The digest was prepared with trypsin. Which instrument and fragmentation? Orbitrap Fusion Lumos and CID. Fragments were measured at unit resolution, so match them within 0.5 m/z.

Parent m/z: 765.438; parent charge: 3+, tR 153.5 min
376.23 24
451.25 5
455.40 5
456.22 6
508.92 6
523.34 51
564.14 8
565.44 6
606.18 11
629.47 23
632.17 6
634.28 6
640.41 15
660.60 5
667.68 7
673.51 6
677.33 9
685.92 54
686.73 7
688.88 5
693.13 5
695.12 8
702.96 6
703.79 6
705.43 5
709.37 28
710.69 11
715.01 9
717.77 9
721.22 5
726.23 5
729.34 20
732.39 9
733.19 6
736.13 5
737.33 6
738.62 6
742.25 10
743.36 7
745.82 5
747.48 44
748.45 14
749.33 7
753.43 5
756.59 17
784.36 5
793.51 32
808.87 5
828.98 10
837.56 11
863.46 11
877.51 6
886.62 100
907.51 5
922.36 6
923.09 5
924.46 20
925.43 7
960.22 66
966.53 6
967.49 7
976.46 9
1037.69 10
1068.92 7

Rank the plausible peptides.
DK(tmt)FEPGILQLSQWFK(tmt), probability 98%

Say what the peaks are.
376.23 y1, 456.22 b2-NH3, 508.92 b7++, 523.34 y2, 565.44 b8++, 629.47 b9++, 677.33 b10-NH3++ or b10-H2O++, 685.92 b10++, 709.37 y3, 729.34 b11++, 732.39 b4-NH3, 793.51 b12++, 828.98 y12-H2O++, 837.56 y4, 886.62 b13++, 907.51 y5-NH3, 924.46 y5, 925.43 y5 isotope, 960.22 b14++, 1037.69 y6

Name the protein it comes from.
Prostaglandin reductase 2 (PTGR2, Q8N8N7), residues 294 to 308.